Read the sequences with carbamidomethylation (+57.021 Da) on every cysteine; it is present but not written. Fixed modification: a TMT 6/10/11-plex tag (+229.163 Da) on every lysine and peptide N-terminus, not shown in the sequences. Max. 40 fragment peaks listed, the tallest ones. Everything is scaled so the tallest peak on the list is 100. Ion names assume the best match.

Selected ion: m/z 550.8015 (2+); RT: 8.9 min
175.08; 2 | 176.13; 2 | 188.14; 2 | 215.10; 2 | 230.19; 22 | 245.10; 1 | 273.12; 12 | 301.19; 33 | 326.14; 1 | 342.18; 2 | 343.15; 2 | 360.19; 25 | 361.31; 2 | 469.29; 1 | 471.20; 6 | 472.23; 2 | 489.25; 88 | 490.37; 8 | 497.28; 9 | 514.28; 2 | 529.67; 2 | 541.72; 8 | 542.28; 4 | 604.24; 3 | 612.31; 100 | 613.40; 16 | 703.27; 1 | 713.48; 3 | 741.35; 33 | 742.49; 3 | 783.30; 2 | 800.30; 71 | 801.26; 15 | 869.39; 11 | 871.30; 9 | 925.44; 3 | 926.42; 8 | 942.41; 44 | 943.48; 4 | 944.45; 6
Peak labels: 612.31 [b(4)], 489.25 [y(4)], 800.30 [y(7)], 301.19 [b(1)], 741.35 [b(5)], 360.19 [y(3)], 613.40 [b(4) isotope], 801.26 [y(7) isotope], 273.12 [a(1)], 869.39 [b(6)], 497.28 [b(3)], 490.37 [y(4) isotope], 926.42 [b(7)], 541.72 [precursor-H2O++], 471.20 [y(4)-H2O], 742.49 [b(5) isotope], 604.24 [y(5)], 361.31 [y(3) isotope], 342.18 [y(3)-H2O], 175.08 [y(1)], 215.10 [y(2)-NH3], 783.30 [y(7)-NH3], 469.29 [a(3)]
Best candidate: APVDEQGR
Probability correct: 0.99
Runners-up: none
Modified residues: only the fixed ones
Molecular formula: C43[13C]4H78N13[15N]O16
Calculated monoisotopic mass: 1099.5825 Da
Precursor mass error: +5.4 ppm
Matched intensity: 80%
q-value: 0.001
Measured neutral mass: 1099.588 Da
Order not fixed by the main ion series: P2-V3

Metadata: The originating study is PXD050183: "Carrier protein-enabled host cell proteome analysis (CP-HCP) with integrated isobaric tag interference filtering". This one is from Escherichia coli. The study tests how a high-abundance recombinant protein (BSA) interferes with quantification of E. coli host cell proteins in TMT-multiplexed carrier-proteome experiments. It compares MS2 and MS3 (SPS with real-time search) acquisition methods and introduces an interference detection channel to flag co-isolation and co-fragmentation. The sample: strain: DH5-alpha; material: cell lysate digest; medium: LB broth. Enzymatic digestion was performed using trypsin. Data were collected with CID fragmentation on Orbitrap Fusion. Low-resolution MS/MS; allow 0.5 m/z on fragment masses.